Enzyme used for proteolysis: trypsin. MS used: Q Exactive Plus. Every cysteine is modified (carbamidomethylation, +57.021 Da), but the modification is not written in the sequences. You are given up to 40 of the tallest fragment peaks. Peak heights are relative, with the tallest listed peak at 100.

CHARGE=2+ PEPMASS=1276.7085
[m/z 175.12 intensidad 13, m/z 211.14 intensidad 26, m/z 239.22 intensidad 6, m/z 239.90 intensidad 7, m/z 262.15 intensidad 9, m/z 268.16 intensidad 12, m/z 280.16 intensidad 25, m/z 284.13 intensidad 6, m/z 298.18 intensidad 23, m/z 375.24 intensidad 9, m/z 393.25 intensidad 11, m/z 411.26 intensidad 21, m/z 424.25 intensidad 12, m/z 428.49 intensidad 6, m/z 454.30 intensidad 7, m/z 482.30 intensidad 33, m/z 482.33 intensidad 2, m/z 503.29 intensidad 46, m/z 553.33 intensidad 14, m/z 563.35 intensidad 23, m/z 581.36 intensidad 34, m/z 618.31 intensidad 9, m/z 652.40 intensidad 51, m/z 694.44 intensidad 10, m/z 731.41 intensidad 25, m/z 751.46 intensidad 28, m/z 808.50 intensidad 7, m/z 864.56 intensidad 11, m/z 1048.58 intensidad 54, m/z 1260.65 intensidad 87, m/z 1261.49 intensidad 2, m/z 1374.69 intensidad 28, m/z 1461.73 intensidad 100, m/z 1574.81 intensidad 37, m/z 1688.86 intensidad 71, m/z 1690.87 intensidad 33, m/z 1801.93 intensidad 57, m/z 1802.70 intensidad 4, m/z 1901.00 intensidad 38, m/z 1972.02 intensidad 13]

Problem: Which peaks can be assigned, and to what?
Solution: 1461.73 = y13, 1260.65 = y11, 1688.86 = y15, 1801.93 = y16, 1048.58 = y9, 652.40 = b7, 503.29 = y4, 1901.00 = y17, 1574.81 = y14, 581.36 = b6, 482.30 = internal-PLSLA, 1374.69 = y12, 751.46 = b8, 211.14 = internal-PL, 731.41 = y6, 280.16 = internal-PLS-18, 563.35 = b6-18, 298.18 = internal-PLS, 411.26 = internal-PLSL, 1972.02 = y18, 175.12 = y1, 268.16 = b3, 864.56 = b9, 375.24 = y3, 618.31 = y5, 262.15 = y2

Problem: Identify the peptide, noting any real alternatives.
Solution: AVPLSLAVLNISNPDFAVIDQLSR (99%)

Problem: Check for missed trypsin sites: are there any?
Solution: Missed sites: 0.